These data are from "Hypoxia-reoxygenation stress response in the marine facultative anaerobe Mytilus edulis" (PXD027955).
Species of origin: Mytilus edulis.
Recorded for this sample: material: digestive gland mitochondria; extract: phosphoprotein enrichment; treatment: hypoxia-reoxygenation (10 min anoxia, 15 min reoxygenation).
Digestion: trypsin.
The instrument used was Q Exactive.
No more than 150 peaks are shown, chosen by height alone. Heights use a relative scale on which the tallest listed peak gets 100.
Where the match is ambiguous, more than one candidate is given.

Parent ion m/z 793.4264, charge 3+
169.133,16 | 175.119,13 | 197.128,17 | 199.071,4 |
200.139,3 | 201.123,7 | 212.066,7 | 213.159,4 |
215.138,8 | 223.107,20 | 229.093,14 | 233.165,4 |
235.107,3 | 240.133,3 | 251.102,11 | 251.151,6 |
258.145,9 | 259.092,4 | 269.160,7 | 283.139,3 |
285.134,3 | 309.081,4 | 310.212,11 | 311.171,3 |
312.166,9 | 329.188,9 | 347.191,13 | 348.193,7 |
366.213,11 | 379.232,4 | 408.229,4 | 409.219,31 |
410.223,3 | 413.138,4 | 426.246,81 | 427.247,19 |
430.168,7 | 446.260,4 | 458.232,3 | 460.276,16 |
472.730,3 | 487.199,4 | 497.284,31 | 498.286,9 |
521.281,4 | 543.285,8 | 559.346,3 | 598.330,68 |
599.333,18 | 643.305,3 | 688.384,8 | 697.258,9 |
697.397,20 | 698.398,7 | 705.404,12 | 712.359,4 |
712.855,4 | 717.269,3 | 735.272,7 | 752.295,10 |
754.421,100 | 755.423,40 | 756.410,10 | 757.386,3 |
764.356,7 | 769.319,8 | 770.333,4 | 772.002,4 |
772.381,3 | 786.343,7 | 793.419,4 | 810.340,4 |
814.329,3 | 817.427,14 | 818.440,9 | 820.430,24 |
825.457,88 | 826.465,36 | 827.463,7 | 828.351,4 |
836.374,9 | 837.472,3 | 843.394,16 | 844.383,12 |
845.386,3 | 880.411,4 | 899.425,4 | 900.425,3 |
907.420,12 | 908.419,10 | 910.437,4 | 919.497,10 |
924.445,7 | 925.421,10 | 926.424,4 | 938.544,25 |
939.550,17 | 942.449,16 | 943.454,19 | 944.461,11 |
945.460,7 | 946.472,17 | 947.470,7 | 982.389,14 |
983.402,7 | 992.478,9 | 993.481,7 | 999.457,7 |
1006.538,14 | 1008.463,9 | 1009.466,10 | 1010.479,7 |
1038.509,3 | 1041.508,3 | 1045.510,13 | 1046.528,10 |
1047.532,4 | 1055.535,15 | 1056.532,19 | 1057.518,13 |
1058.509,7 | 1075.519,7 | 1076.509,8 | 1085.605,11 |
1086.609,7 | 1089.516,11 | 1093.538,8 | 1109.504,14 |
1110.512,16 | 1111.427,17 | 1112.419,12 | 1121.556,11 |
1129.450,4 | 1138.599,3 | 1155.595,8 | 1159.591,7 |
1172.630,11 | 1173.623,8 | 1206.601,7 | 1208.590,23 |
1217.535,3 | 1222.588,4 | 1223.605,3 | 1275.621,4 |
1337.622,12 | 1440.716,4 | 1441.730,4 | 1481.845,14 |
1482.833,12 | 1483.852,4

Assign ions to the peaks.
754.421: y8, 825.457: y9, 426.246: y4, 598.330: y6, 755.423: y8 iso1, 826.465: y9 iso1, 409.219: y4-NH3, 497.284: y5, 938.544: y10, 697.397: y7, 427.247: y4 iso1, 599.333: y6 iso1, 197.128: int. PV, 939.550: y10 iso1, 169.133: int. PV-CO, 229.093: b2, 1481.845: y15, 175.119: y1, 1172.630: y12, 1085.605: y11, 310.212: int. PVI, 752.295: b8-NH3, 329.188: y3, 258.145: int. GVT, 312.166: y3-NH3, 498.286: y5 iso1, 1076.509: b11-NH3, 1093.538: b11, 769.319: b8, 1173.623: y12 iso1, 698.398: y7 iso1, 1075.519: b11-H2O, 212.066: b2-NH3, 201.123: int. IS, 827.463: y9 iso2, 430.168: b4, 348.193: int. ISF, 1086.609: y11 iso1, 793.419: precursor+++, 1441.730: b14 iso1, 213.159: int. VI, 712.359: b14-NH3++, 1440.716: b14, 712.855: b14-NH3++ iso1, 413.138: b4-NH3, 235.107: int. SF, 283.139: int. PNA, 240.133: int. GVT-H2O, 410.223: y4-NH3 iso1, 200.139: int. AK

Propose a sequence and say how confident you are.
#1 NNNSGPNAKPVISFIAGVTAPPGR (prob. 99%)